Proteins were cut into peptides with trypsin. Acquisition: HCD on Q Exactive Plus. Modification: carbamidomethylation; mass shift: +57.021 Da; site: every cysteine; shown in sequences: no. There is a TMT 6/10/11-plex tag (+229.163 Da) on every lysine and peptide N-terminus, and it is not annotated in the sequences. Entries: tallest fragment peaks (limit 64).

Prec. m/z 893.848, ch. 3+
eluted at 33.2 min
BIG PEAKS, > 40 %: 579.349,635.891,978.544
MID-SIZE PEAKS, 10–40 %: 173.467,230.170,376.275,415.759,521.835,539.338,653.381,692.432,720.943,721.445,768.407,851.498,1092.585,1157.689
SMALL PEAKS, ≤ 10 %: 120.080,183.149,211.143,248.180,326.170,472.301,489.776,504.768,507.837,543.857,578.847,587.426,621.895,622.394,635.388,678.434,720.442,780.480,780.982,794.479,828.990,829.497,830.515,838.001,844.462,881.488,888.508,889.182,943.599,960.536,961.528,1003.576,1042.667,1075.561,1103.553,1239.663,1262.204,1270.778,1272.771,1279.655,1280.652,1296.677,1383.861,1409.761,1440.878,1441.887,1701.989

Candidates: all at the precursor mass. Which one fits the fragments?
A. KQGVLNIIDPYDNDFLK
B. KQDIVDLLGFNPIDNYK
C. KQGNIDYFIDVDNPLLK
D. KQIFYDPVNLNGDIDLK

Candidate B, KQDIVDLLGFNPIDNYK. Matched b and y ions per candidate: 3 for A, 29 for B, 2 for C and 3 for D.

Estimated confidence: very high
Matched peaks: 120.080 immonium F, 183.149 PI-CO internal, 211.143 PI internal, 230.170 tag ion, 326.170 PID internal, 376.275 y1, 415.759 b3^2+, 472.301 b4^2+, 489.776 y6^2+, 521.835 b5^2+, 539.338 y2, 579.349 b6^2+, 587.426 b1, 635.891 b7^2+, 653.381 y3, 692.432 b8^2+, 720.943 b9^2+, 721.445 b9^2+ iso1, 768.407 y4, 794.479 b10^2+, 830.515 b3, 851.498 b11^2+, 881.488 y5, 943.599 b4, 960.536 y6-H2O, 978.544 y6, 1042.667 b5, 1075.561 y7-NH3, 1092.585 y7, 1157.689 b6, 1239.663 y8, 1270.778 b7, 1279.655 y9-NH3, 1280.652 y9-NH3 iso1, 1296.677 y9, 1383.861 b8, 1409.761 y10, 1440.878 b9, 1701.989 b11